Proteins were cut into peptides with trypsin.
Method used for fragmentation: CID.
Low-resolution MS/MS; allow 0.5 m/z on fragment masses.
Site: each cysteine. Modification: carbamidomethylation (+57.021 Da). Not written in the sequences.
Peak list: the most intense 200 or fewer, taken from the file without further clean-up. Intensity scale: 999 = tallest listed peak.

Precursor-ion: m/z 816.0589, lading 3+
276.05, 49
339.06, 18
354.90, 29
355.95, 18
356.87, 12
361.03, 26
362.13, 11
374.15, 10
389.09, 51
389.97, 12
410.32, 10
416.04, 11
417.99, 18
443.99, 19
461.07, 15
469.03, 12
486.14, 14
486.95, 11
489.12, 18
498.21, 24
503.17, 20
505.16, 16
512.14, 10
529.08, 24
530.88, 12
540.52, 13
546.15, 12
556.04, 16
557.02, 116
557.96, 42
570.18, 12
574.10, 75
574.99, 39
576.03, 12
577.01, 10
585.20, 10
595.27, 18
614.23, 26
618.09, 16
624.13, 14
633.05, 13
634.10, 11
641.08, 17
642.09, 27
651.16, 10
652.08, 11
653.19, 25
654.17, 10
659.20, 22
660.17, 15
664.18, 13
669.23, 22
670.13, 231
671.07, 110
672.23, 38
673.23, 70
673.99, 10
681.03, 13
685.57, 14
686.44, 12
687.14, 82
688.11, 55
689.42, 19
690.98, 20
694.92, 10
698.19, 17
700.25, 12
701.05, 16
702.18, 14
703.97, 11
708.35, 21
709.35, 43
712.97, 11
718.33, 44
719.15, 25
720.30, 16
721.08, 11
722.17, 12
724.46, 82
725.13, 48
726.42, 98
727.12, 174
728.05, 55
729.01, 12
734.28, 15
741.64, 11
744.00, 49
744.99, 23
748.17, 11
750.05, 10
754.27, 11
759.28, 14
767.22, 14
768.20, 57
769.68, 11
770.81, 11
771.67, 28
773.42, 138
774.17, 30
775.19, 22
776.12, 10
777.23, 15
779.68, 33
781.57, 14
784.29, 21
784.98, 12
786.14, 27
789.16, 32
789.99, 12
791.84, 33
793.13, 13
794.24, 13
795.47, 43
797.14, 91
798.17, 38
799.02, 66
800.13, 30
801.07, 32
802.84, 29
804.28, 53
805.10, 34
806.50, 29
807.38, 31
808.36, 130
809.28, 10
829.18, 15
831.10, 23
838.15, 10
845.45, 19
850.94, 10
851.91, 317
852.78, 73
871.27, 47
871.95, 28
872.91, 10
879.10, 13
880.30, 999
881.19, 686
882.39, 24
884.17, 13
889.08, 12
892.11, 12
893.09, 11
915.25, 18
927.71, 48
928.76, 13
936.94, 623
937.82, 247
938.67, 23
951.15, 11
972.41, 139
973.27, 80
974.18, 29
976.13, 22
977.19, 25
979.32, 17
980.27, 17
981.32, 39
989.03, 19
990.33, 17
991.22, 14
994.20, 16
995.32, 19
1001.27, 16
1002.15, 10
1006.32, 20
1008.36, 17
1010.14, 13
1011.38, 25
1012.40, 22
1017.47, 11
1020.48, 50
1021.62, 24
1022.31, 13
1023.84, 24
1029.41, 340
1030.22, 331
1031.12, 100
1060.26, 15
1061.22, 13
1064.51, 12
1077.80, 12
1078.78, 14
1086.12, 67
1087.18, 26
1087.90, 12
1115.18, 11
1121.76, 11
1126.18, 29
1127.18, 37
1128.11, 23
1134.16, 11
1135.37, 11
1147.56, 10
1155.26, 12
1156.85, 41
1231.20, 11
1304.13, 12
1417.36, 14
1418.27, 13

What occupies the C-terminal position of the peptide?
That is arginine (R).

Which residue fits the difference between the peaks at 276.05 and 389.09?
That is a gap of 113.04, so it matches leucine or isoleucine (L/I) (residue mass 113.08).

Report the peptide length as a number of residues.
It has 24 residues.

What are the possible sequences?
GAFINALGSYPQFGTSGSSDDAKR - high

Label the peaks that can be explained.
[(276.05, "b3"), (389.09, "b4"), (389.97, "b4 iso1"), (670.13, "y13-NH3++ or b7-NH3"), (687.14, "b7 or y20+++"), (724.46, "y21+++"), (726.42, "b8-H2O"), (727.12, "y14++"), (773.42, "y22+++"), (797.14, "y23+++"), (808.36, "y15++"), (851.91, "y16++"), (880.30, "y17++"), (936.94, "y18++"), (972.41, "y19++"), (1029.41, "y20++"), (1086.12, "y21++")]